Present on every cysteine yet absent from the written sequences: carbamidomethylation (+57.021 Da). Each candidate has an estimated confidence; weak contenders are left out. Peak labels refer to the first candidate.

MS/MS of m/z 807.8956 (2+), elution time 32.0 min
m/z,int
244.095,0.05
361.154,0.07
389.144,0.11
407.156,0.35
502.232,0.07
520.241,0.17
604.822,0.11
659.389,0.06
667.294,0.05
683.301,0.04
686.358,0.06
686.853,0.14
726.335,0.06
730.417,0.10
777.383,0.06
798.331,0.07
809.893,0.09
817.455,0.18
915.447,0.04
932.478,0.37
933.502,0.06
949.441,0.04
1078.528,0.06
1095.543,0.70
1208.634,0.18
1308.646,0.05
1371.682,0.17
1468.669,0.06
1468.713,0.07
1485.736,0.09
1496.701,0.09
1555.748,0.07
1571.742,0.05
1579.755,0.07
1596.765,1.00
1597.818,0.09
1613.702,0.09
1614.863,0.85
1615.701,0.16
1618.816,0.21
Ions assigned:
1095.543 → y9
932.478 → y8
407.156 → b3
817.455 → y7
1208.634 → y10
1371.682 → y11
520.241 → b4
389.144 → b3-H2O
604.822 → y10^2
730.417 → y6
1485.736 → y12
798.331 → b6
1468.713 → y12-NH3
502.232 → b4-H2O
1468.669 → b12
1078.528 → y9-NH3
659.389 → y5
686.358 → y11^2
726.335 → b12-NH3^2
244.095 → b2
683.301 → b5
915.447 → y8-NH3
Sequence: ENYIYDSANRLEK
Posterior probability: 99%
Elemental formula: C70H107N19O25; Monoisotopic mass: 1613.7686 Da; Error: +5.0 ppm; Intensity explained: 50%; Cleavages seen: 9 of 12; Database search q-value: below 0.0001; Stretches of unproven order: N9-E12

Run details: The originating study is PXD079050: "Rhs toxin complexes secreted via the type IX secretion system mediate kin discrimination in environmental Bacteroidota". The origin of the sample is Chryseobacterium nematophagum. Experimental condition: material: culture supernatant (secreted proteins); time: overnight culture; extract: TCA precipitation. The proteins were cleaved with trypsin. Instrument for these spectra: timsTOF HT.